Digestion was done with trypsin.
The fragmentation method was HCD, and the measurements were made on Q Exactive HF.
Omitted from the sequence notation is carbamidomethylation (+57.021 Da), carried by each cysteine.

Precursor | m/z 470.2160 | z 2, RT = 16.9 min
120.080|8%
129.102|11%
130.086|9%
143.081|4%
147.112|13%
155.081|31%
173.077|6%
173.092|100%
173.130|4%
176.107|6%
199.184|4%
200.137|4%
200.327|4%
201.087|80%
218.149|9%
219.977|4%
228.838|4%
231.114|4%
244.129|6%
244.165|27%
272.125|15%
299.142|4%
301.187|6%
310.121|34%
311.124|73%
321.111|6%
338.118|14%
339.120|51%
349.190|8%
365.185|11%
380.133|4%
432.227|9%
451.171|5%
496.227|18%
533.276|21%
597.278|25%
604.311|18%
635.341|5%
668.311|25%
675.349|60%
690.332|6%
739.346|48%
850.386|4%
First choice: AEAATM(ox)MAK (uncertain, 60%); or AEAATMM(ox)AK (uncertain, 40%)
These differ only in where the modification sits.
Precursor neutral mass: 938.417 Da
Peak labels, taking the likeliest candidate: y1-H2O at 129.10, y1-NH3 at 130.09, internal AA at 143.08, y1 at 147.11, a2 at 173.09, y2-H2O at 200.14, b2 at 201.09, y2 at 218.15, a3 at 244.13, b3 at 272.13, y5++ at 299.14, y3 at 349.19, internal TM(ox)M at 380.13, y4-CH4SO at 432.23, internal ATM(ox)M at 451.17, y4 at 496.23, y5-CH4SO at 533.28, y5 at 597.28, y6-CH4SO at 604.31, y6 at 668.31, y7-CH4SO at 675.35, y7 at 739.35, y8-H2O at 850.39